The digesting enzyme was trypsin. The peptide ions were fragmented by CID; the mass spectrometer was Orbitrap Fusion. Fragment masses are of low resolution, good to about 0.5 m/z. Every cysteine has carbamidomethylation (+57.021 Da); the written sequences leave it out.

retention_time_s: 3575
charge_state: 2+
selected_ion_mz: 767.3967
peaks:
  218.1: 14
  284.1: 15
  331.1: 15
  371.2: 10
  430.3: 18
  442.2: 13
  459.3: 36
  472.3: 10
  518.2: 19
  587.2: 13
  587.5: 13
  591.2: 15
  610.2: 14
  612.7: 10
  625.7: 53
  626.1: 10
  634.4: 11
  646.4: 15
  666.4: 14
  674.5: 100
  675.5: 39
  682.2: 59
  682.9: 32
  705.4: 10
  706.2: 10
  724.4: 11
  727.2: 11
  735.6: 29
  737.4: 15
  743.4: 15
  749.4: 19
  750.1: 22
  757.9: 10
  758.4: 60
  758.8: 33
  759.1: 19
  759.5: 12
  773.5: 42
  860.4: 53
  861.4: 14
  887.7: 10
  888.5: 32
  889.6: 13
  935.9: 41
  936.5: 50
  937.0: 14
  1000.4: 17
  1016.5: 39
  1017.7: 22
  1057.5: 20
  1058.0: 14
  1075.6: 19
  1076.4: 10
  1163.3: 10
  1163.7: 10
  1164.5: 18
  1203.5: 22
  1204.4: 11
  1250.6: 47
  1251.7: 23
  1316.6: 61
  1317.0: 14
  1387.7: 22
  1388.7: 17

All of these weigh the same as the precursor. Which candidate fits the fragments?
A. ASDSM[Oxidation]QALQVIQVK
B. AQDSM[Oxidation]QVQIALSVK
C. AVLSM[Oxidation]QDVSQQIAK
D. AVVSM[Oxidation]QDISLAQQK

AVLSM[Oxidation]QDVSQQIAK, candidate C.

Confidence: 99%
Annotated peaks: 218.1: y2+ +AK | 331.1: y3+ +I | 459.3: y4+ +Q | 587.5: y5+ +Q | 674.5: y6+ +S | 773.5: y7+ +V | 888.5: y8+ +D | 1016.5: y9+ +Q | 1250.6: y11+ +SM[Oxidation] | 625.7: y11++ | 682.2: y12++ +L | 284.1: b3+ +AVL | 371.2: b4+ +S | 518.2: b5+ +M[Oxidation] | 646.4: b6+ +Q | 860.4: b8+ +DV | 1075.6: b10+ +SQ | 1203.5: b11+ +Q | 1316.6: b12+ +I | 1387.7: b13+ +A | 442.2: y4-NH3+ | 743.4: b7-H2O+ | 1057.5: b10-H2O+ | 758.4: parent-H2O++ | 675.5: y6+ 13C | 861.4: b8+ 13C | 889.6: y8+ 13C | 1017.7: y9+ 13C | 1204.4: b11+ 13C | 1251.7: y11+ 13C | 1388.7: b13+ 13C